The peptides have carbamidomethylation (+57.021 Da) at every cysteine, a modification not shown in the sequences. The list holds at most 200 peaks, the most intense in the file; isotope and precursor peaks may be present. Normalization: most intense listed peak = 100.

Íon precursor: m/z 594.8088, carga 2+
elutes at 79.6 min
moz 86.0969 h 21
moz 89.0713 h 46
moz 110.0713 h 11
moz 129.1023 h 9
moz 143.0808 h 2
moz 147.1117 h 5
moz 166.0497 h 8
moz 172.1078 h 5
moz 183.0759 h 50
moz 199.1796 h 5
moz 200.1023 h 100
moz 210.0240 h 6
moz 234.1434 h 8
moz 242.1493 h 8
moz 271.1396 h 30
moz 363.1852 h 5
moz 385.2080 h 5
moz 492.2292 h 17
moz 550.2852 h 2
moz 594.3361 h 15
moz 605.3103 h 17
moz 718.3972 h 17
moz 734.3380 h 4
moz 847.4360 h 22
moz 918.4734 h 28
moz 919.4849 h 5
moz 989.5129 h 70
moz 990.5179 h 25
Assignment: AQAAEIIEQ[Deamidated]SK, probability 0.99
Modified residues: deamidation on Q9; Mass error: -0.3 ppm; Bonds covered: 9 of 10; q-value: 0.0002; Taxon: Pseudomonas putida; Order taken from the database: A1-Q2
Annotated peaks: L/I immonium (86.0969); y1-H2O (129.1023); AA internal (143.0808); y1 (147.1117); a2 (172.1078); b2-NH3 (183.0759); b2 (200.1023); y2 (234.1434); b3 (271.1396); y3 (363.1852); AAEI internal (385.2080); y4 (492.2292); y10-H2O++ (550.2852); y5 (605.3103); y6 (718.3972); y7 (847.4360); y8 (918.4734); y8 isotope (919.4849); y9 (989.5129); y9 isotope (990.5179)

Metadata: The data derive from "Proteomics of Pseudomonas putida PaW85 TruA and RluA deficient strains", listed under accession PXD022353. Sample origin: Pseudomonas putida KT2440. Protease used: trypsin. The spectra were recorded on LTQ Orbitrap XL.